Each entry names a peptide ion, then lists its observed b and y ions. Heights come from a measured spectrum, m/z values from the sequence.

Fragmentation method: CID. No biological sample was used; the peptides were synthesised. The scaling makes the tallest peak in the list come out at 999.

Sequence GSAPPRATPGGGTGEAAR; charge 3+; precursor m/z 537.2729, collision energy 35
159.100 8 y3²⁺
175.119 12 y1
216.098 27 b3
246.156 14 y2
252.132 7 y5²⁺
302.656 29 y6²⁺
313.151 17 b4
317.193 45 y3
319.174 5 b7²⁺
331.167 11 y7²⁺
359.678 15 y8²⁺
369.698 233 b8²⁺
388.188 6 y9²⁺
410.203 9 b5
418.225 52 b9²⁺
436.715 769 y10²⁺
446.236 50 y4
446.735 112 b10²⁺
475.246 88 b11²⁺
487.239 29 y11²⁺
503.257 334 y5
522.757 64 y12²⁺
554.281 345 b13²⁺
566.305 6 b6
582.791 38 b14²⁺
600.808 13 y13²⁺
604.305 54 y6
637.342 32 b7
647.313 90 b15²⁺
649.334 113 y14²⁺
661.326 48 y7
682.831 21 b16²⁺
697.860 999 y15²⁺
718.348 80 y8
718.350 80 b17²⁺
733.379 139 y16²⁺
738.389 349 b8
775.369 45 y9
835.442 1 b9
872.422 89 y10
892.464 33 b10
949.485 15 b11
973.470 1 y11
1006.506 16 b12
1044.507 1 y12
1107.554 2 b13

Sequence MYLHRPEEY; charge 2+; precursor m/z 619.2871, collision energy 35
182.081 20 y1
273.131 2 b4²⁺
295.111 370 b2
311.124 31 y2
351.181 7 b5²⁺
408.195 147 b3
415.693 327 y6²⁺
440.166 4 y3
464.229 126 b7²⁺
472.235 883 y7²⁺
528.750 718 b8²⁺
537.219 489 y4
545.254 260 b4
553.767 318 y8²⁺
693.320 736 y5
701.355 523 b5
798.408 11 b6
830.379 999 y6
927.451 92 b7
943.463 519 y7
1056.493 51 b8
1106.526 63 y8

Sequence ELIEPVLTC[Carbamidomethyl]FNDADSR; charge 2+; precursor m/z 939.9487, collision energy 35
262.151 9 y2
356.218 55 b3
377.178 40 y3
448.215 67 y4
485.261 203 b4
492.696 2 y8²⁺
543.219 18 y9²⁺
563.242 77 y5
582.313 14 b5
599.761 55 y10²⁺
677.285 128 y6
681.382 178 b6
697.822 738 y12²⁺
762.343 323 y13²⁺
794.466 319 b7
818.885 173 y14²⁺
824.353 214 y7
875.427 49 y15²⁺
895.513 242 b8
984.384 384 y8
1055.544 85 b9
1085.432 736 y9
1198.516 420 y10
1202.613 64 b10
1297.584 17 y11
1316.656 42 b11
1394.637 999 y12
1431.682 38 b12
1502.720 23 b13
1523.679 161 y13
1617.746 40 b14
1636.764 21 y14
1704.779 29 b15

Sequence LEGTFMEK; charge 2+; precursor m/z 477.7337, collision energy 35
147.113 6 y1
243.134 281 b2
276.155 11 y2
277.636 1 y4²⁺
300.155 11 b3
328.160 2 y5²⁺
356.670 3 y6²⁺
401.203 11 b4
407.196 15 y3
421.192 5 y7²⁺
548.271 9 b5
554.264 37 y4
655.312 26 y5
679.312 7 b6
712.333 999 y6
808.355 15 b7
841.376 113 y7

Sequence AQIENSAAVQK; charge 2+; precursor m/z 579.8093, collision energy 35
200.103 430 b2
275.171 178 y2
302.177 1 y6²⁺
313.187 198 b3
359.198 4 y7²⁺
374.240 182 y3
442.230 119 b4
445.277 240 y4
480.261 171 y9²⁺
516.314 175 y5
544.291 76 y10²⁺
556.273 69 b5
603.346 158 y6
643.305 64 b6
714.342 70 b7
717.389 347 y7
785.379 87 b8
846.432 699 y8
884.447 198 b9
959.516 999 y9
1012.506 96 b10

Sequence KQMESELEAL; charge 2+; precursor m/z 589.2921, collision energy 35
203.139 107 y2
257.161 7 b2
332.182 35 y3
367.163 2 b6²⁺
388.201 26 b3
423.705 15 b7²⁺
445.266 44 y4
488.226 222 b8²⁺
517.244 95 b4
523.745 999 b9²⁺
574.308 21 y5
604.276 29 b5
661.340 52 y6
733.319 87 b6
790.383 28 y7
846.403 149 b7
921.423 20 y8
975.445 418 b8
1046.482 191 b9
1049.482 8 y9

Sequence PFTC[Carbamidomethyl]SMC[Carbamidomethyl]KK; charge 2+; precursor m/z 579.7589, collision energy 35
245.128 187 b2
275.208 32 y2
327.159 6 y5²⁺
346.176 102 b3
407.174 19 y6²⁺
435.238 84 y3
457.698 226 y7²⁺
506.207 96 b4
506.706 96 b8²⁺
531.232 442 y8²⁺
566.279 82 y4
593.239 14 b5
653.311 175 y5
724.279 42 b6
813.342 285 y6
884.310 74 b7
914.389 999 y7
1012.405 221 b8
1061.458 123 y8

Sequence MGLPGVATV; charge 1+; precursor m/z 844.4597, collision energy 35
290.171 1 y3
302.153 2 b3
399.206 17 b4
446.261 6 y5
456.228 60 b5
543.314 999 y6
555.296 328 b6
626.333 370 b7
656.398 91 y7
713.419 15 y8
727.381 422 b8

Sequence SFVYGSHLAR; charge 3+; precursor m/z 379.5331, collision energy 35
175.119 2 y1
180.124 1 y3²⁺
235.108 140 b2
246.156 3 y2
248.653 1 y4²⁺
292.169 4 y5²⁺
320.680 36 y6²⁺
334.176 37 b3
359.240 4 y3
389.680 1 b7²⁺
402.212 223 y7²⁺
446.222 1 b8²⁺
451.746 999 y8²⁺
496.299 2 y4
497.239 5 b4
525.280 17 y9²⁺
554.261 1 b5
583.331 1 y5
640.353 8 y6
641.293 3 b6
778.352 1 b7
803.416 1 y7

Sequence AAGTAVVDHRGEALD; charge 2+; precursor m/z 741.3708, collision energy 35
247.129 10 y2
301.151 16 b4
318.166 7 y3
372.188 43 b5
399.199 2 y7²⁺
447.209 3 y4
456.712 2 y8²⁺
471.256 60 b6
504.230 13 y5
506.246 15 y9²⁺
518.270 16 b11²⁺
570.325 29 b7
582.791 219 b12²⁺
591.299 80 y11²⁺
618.310 294 b13²⁺
641.823 31 y12²⁺
670.334 231 y13²⁺
674.852 999 b14²⁺
685.352 56 b8
705.852 71 y14²⁺
797.390 301 y7
822.410 48 b9
912.417 255 y8
978.512 57 b10
1011.485 367 y9
1035.533 12 b11
1110.554 176 y10
1164.576 20 b12
1181.591 66 y11
1235.613 7 b13
1282.639 4 y12
1339.660 7 y13

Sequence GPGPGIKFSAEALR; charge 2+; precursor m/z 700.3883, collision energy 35
212.103 10 b3
288.203 11 y2
304.182 1 b7²⁺
309.156 10 b4
359.240 118 y3
366.177 66 b5
397.214 9 y7²⁺
421.232 1 b9²⁺
461.261 260 y8²⁺
479.261 114 b6
488.283 38 y4
517.803 19 y9²⁺
521.272 4 b11²⁺
546.314 28 y10²⁺
556.790 11 b12²⁺
559.320 54 y5
594.840 999 y11²⁺
607.356 62 b7
613.332 8 b13²⁺
623.351 830 y12²⁺
646.352 199 y6
671.878 170 y13²⁺
754.425 38 b8
793.420 524 y7
841.457 24 b9
912.494 25 b10
921.515 589 y8
1034.599 84 y9
1041.536 129 b11
1091.621 40 y10
1112.573 26 b12
1188.674 89 y11
1225.658 70 b13
1245.695 96 y12
1342.748 1 y13

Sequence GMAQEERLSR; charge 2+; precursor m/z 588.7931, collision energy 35
175.119 238 y1
189.069 95 b2
260.106 55 b3
262.151 156 y2
330.693 252 y5²⁺
375.235 189 y3
388.165 64 b4
395.214 35 y6²⁺
458.221 81 b8²⁺
459.244 151 y7²⁺
494.762 314 y8²⁺
501.737 113 b9²⁺
517.208 113 b5
531.336 530 y4
560.282 395 y9²⁺
646.250 78 b6
660.379 199 y5
789.421 92 y6
802.351 101 b7
915.435 99 b8
917.480 115 y7
988.517 14 y8
1002.467 999 b9

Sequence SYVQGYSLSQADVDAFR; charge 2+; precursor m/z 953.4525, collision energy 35
322.187 53 y2
350.171 22 b3
393.224 119 y3
461.225 5 y8²⁺
478.230 30 b4
508.251 410 y4
535.251 51 b5
561.283 18 y10²⁺
607.320 173 y5
686.331 14 y12²⁺
698.314 195 b6
714.841 16 y13²⁺
722.347 385 y6
778.871 401 y14²⁺
785.346 101 b7
793.384 452 y7
828.405 317 y15²⁺
898.430 210 b8
921.442 639 y8
985.463 53 b9
1008.474 999 y9
1113.521 139 b10
1121.559 291 y10
1184.558 170 b11
1208.591 740 y11
1299.585 126 b12
1371.654 148 y12
1398.654 213 b13
1428.675 391 y13
1513.681 132 b14
1556.734 57 y14
1584.718 60 b15
1655.802 11 y15
1731.786 52 b16

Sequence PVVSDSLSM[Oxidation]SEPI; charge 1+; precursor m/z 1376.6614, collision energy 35
498.256 30 b5
585.288 24 b6
592.265 3 y5
679.297 31 y6
698.372 45 b7
785.404 47 b8
792.381 15 y7
879.413 32 y8
932.439 88 b9
994.440 6 y9
1019.471 73 b10
1081.472 31 y10
1148.514 999 b11
1180.540 21 y11
1245.567 33 b12